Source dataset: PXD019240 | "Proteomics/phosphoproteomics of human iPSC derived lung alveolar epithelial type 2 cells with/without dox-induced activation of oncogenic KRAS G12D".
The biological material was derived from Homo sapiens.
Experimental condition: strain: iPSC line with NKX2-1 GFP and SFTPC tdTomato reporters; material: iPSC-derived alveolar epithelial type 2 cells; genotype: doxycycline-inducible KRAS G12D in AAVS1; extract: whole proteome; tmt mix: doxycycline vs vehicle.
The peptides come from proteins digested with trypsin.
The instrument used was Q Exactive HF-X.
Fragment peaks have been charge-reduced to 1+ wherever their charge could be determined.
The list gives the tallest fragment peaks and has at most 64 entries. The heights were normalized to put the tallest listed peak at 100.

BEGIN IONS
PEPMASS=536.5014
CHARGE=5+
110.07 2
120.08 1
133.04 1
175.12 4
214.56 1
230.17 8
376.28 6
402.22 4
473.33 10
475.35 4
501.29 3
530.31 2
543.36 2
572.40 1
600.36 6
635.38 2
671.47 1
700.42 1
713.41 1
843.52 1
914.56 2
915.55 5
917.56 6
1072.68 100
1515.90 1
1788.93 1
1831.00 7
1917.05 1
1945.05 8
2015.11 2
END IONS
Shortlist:
1) [+229.1629]-C[+57.0215]AENPK[+229.1629]K[+229.1629]AEDNVC[+57.0215]VK[+229.1629] (0.90)
Mods: a TMT 6/10/11-plex tag on the N-terminus, carbamidomethylation on C1, a TMT 6/10/11-plex tag on K6, a TMT 6/10/11-plex tag on K7, carbamidomethylation on C13 and a TMT 6/10/11-plex tag on K15
Elemental formula: C103[13C]16H200N26[15N]4O34S2
Calculated monoisotopic mass: 2677.4703 Da
Error: +0.1 ppm
Intensity explained: 20%
Bonds covered: 6 of 14
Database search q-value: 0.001
Source protein: Proliferation marker protein Ki-67 (MKI67, P46013)
Location: 3229-3243
Species: Homo sapiens
Precursor neutral mass: 2677.471 Da
Fragment matches:
133.04	immonium C(cam)
230.17	tag ion
376.28	y1
475.35	y2
635.38	y3
1515.90	b7
1831.00	b10
1917.05	a11
1945.05	b11